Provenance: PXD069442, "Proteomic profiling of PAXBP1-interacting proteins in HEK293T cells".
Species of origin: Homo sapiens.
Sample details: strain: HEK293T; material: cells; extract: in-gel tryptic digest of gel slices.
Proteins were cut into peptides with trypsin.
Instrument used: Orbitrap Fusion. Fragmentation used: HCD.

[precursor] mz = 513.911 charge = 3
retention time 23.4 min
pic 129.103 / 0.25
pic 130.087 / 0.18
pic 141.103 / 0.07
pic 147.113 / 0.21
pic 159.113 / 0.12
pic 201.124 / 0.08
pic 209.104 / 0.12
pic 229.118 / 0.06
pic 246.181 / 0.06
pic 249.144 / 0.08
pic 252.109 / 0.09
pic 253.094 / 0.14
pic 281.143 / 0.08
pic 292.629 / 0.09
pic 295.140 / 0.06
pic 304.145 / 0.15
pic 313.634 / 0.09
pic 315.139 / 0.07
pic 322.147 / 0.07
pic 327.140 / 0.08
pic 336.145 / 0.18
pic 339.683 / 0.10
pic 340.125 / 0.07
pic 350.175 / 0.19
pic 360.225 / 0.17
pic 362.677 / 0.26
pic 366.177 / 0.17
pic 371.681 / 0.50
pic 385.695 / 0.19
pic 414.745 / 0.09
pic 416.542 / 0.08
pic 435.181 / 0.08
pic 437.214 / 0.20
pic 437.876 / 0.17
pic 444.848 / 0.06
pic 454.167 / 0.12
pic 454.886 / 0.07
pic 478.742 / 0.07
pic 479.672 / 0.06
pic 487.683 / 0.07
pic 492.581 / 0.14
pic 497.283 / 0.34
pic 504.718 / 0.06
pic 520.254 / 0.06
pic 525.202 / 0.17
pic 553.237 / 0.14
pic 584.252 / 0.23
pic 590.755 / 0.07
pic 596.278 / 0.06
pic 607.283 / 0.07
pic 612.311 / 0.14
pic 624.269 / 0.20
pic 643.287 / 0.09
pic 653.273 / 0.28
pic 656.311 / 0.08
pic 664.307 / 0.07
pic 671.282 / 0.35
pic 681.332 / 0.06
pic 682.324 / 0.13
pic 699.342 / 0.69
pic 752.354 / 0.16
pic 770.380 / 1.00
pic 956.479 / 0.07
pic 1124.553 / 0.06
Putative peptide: LDHAM(+15.99)SVASDHNVK, secure
Monoisotopic mass: 1538.7147 Da
Cleavages seen: 12 of 13
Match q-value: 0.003
Protein match: PAX3- and PAX7-binding protein 1 (PAXBP1, Q9Y5B6)
Residues: 895-908
Protein's organism: Homo sapiens
Observed mass: 1538.711 Da
Fragment matches: 129.103 is y(1)-H2O, 130.087 is y(1)-NH3, 147.113 is y(1), 201.124 is a(2), 209.104 is HA internal, 229.118 is b(2), 246.181 is y(2), 249.144 is y(4)++, 252.109 is HN internal, 253.094 is DH internal, 292.629 is b(5)++, 327.140 is b(6)-H2O++, 336.145 is b(6)++, 340.125 is SDH internal, 350.175 is y(6)++, 360.225 is y(3), 366.177 is b(3), 385.695 is y(7)++, 437.214 is b(4), 437.876 is y(12)+++, 454.167 is SDHN internal, 478.742 is y(9)++, 492.581 is prec-CH4SO+++, 497.283 is y(4), 520.254 is b(5)-CH4SO, 584.252 is b(5), 590.755 is b(11)++, 607.283 is b(6)-CH4SO, 612.311 is y(5), 643.287 is a(6), 653.273 is b(6)-H2O, 656.311 is y(12)++, 671.282 is b(6), 681.332 is y(6)-H2O, 699.342 is y(6), 770.380 is y(7), 956.479 is y(9)